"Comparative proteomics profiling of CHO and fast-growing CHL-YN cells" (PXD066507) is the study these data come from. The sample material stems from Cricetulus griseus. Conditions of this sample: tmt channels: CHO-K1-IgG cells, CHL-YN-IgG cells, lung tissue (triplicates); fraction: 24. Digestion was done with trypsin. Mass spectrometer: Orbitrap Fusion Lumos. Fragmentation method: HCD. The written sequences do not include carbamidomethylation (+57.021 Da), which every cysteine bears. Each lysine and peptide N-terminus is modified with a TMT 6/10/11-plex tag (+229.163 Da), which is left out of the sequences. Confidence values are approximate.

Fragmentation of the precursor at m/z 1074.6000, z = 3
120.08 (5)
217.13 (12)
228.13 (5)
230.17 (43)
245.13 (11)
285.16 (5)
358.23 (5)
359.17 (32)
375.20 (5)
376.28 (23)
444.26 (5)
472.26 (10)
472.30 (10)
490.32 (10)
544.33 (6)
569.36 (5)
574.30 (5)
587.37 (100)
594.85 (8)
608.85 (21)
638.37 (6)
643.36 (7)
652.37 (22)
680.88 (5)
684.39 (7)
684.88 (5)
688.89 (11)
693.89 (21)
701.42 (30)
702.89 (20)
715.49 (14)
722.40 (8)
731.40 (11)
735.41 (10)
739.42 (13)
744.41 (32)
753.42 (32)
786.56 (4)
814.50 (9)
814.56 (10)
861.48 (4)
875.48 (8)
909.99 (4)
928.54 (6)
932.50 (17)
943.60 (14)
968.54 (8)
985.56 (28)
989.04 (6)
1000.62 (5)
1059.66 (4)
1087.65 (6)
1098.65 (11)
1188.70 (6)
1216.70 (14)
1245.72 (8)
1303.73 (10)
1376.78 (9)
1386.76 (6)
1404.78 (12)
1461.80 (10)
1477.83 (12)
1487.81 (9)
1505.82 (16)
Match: QKVEGSESTTPFNLFIGNLNPNK, confident
Elemental formula: C136[13C]12H236N33[15N]3O43
Theoretical neutral mass: 3220.7701 Da
Mass error: +2.5 ppm
Bonds covered: 21 of 22
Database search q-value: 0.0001
Observed mass: 3220.778 Da
Assignments: y3+ (587.37) | tag ion (230.17) | b10-H2O++ (744.41) | int(PFN) (359.17) | b10++ (753.42) | y4+ (701.42) | y7+ (985.56) | y1+ (376.28) | b8++ (652.37) | b7++ (608.85) | b9-H2O++ (693.89) | b9++ (702.89) | b13++ (932.50) | b10+ (1505.82) | b2+ (715.49) | b7+ (1216.70) | b4+ (943.60) | a10+ (1477.83) | b9+ (1404.78) | int(PF-CO) (217.13) | y8+ (1098.65) | int(PF) (245.13) | b4++ (472.30) | int(PFNL) (472.26) | y2+ (490.32) | b3+ (814.56) | b8+ (1303.73) | b10-H2O+ (1487.81) | a9+ (1376.78) | y5+ (814.50) | b12++ (875.48) | y7-NH3+ (968.54) | y9+ (1245.72) | y4-NH3+ (684.39) | b8-H2O++ (643.36) | a7+ (1188.70) | b6+ (1087.65) | b6++ (544.33) | y6+ (928.54) | b14++ (989.04) | b9-H2O+ (1386.76) | b5+ (1000.62) | int(IGN) (285.16) | b1+ (358.23) | imm F (120.08) | int(NL) (228.13) | int(FNL) (375.20) | y3-H2O+ (569.36) | a3+ (786.56) | a6+ (1059.66)